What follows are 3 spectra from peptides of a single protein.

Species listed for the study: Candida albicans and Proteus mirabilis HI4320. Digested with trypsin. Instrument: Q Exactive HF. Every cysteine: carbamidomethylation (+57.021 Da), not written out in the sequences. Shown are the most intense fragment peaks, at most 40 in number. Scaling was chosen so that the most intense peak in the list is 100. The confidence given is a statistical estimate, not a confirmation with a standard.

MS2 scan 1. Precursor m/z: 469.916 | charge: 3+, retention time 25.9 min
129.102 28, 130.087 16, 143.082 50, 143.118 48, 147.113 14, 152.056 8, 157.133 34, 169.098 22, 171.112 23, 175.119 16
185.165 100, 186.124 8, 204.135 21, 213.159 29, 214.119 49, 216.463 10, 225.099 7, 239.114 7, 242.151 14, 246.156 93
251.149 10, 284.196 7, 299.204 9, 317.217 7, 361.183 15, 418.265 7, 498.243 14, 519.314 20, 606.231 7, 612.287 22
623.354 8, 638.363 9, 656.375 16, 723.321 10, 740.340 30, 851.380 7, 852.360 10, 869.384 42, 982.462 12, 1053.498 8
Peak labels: y1 +R 175.119; y2 +A 246.156; y3 +D 361.183; y4 +H 498.243; y5 +N 612.287; y6 +Q 740.340; y7 +E 869.384; y8 +I 982.462; y9 +A 1053.498; b2 +IV 213.159; b3 +A 284.196; y6-NH3 723.321; y7-H2O 851.380; y7-NH3 852.360; a2 185.165; internal-AA 143.082; internal-VA-CO 143.118; internal-VA 171.112; internal-AAA 214.119; internal-VAA 242.151
Match: IVAAAIEQNHDAR
Confidence: secure

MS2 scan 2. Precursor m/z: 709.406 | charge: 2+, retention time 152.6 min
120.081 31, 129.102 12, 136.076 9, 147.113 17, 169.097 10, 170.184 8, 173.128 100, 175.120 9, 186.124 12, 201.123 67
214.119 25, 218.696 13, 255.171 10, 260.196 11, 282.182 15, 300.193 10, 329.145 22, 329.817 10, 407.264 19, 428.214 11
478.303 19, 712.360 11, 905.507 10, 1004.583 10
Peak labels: y1 +K 147.113; y2 +I 260.196; y3 +F 407.264; y4 +A 478.303; y8 905.507; y9 +V 1004.583; b2 +SL 201.123; b3 +V 300.193; y1-H2O 129.102; b3-H2O 282.182; a2 173.128; internal-VN-CO 186.124; internal-VN 214.119; internal-VND 329.145; internal-VNDV 428.214; Imm-F 120.081
Match: SLVNVNDVVAFIK
Confidence: secure

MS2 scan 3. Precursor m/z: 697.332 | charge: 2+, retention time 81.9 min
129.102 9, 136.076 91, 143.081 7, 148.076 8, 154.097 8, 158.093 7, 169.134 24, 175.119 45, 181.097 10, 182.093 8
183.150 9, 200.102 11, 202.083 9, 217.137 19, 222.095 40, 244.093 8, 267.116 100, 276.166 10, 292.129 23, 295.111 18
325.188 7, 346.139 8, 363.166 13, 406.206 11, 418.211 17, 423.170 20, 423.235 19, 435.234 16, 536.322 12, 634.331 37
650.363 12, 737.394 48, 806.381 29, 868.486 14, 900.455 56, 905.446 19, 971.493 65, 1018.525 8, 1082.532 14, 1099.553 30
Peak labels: y1 +R 175.119; y2 +T 276.166; y3 +F 423.235; y4 +I 536.322; y5 +N 650.363; y6 +S 737.394; y7 +Y 900.455; y8 +A 971.493; y9 +Q 1099.553; b2 +MY 295.111; b3 +Q 423.170; y1-NH3 158.093; y3-NH3 406.206; y9-NH3 1082.532; a2 267.116; internal-QA 200.102; internal-SN 202.083; internal-YQ 292.129; internal-YQA 363.166; Imm-Y 136.076
Match: MYQAYSNIFTR
Confidence: secure
Probable co-eluting peptide: IMNKPLNMQLVGDAQPYR (3+, m/z 696.69): y3 435.234; y5 634.331; y7 806.381; y8 905.446; y9 1018.525

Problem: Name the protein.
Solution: Proline--tRNA ligase (proS, B4F249, Proteus mirabilis).

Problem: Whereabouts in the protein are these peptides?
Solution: MYQAYSNIFTR (177-187), IVAAAIEQNHDAR (451-463), SLVNVNDVVAFIK (555-567).

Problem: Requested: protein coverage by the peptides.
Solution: 37 of 571 amino acid residues (6%).